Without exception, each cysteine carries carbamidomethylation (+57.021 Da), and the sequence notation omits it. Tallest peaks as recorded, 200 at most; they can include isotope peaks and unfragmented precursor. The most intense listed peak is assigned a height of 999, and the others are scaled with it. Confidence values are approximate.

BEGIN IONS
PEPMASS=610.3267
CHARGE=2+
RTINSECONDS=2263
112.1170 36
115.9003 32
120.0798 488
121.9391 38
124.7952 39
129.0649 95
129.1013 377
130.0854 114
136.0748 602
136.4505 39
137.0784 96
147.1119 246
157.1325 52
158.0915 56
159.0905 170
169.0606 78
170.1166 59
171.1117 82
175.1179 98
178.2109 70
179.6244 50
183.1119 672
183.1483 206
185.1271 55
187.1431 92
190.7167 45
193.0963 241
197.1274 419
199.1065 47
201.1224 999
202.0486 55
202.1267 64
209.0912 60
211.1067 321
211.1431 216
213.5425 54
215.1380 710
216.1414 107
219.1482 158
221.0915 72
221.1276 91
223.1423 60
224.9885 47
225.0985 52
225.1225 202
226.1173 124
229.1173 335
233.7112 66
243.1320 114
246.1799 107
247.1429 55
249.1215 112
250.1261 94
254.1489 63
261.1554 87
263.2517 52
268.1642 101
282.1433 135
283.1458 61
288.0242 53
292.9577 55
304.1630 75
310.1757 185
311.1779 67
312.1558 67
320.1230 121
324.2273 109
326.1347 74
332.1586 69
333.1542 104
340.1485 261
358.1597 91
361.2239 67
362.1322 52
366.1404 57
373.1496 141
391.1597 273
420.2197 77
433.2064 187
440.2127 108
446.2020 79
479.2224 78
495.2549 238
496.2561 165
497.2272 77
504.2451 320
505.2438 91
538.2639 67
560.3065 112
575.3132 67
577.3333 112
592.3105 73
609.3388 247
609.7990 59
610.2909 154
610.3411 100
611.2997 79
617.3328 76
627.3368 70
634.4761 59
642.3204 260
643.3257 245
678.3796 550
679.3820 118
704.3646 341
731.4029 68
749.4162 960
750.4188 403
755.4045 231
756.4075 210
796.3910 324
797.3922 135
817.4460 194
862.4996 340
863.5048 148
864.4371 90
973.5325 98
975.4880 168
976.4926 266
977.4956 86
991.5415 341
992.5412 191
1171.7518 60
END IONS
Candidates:
* EVEIATW[+31.9898]LVK [0.90]
Modified residues: dioxidation on W7
Monoisotopic mass: 1218.6496 Da
Bond coverage: 7 of 9
From protein: Dihydrolipoyllysine-residue succinyltransferase component of 2-oxoglutarate dehydrogenase complex (Fjoh_1255, A5FKI1)
Order not shown by the fragments: E1-V2, W7-L8
Matched peaks:
mz,ion
147.1119,y1+
246.1799,y2+
577.3333,y4+
678.3796,y5+
749.4162,y6+
862.4996,y7+
991.5415,y8+
229.1173,b2+
358.1597,b3+
129.1013,y1-H2O+
130.0854,y1-NH3+
560.3065,y4-NH3+
731.4029,y6-H2O+
973.5325,y8-H2O+
211.1067,b2-H2O+
340.1485,b3-H2O+
201.1224,a2+
373.1496,int. ATW[+31.9898]-H2O
391.1597,int. ATW[+31.9898]
433.2064,int. TW[+31.9898]L
504.2451,int. IATW[+31.9898]
159.0905,imm. W
202.1267,a2+ isotope
505.2438,int. IATW[+31.9898] isotope
679.3820,y5+ isotope
750.4188,y6+ isotope
863.5048,y7+ isotope
992.5412,y8+ isotope

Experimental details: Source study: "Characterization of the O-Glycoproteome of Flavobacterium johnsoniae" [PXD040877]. This one is from Flavobacterium johnsoniae UW101. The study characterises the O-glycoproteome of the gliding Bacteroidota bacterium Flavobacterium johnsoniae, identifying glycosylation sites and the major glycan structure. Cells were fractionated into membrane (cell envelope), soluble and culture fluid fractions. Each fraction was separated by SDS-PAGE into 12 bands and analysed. Conditions of this sample: strain: UW101; material: soluble fraction; extract: SDS-PAGE gel bands, trypsin digest. Protein cleavage by trypsin. Instrument used: Orbitrap Fusion Lumos.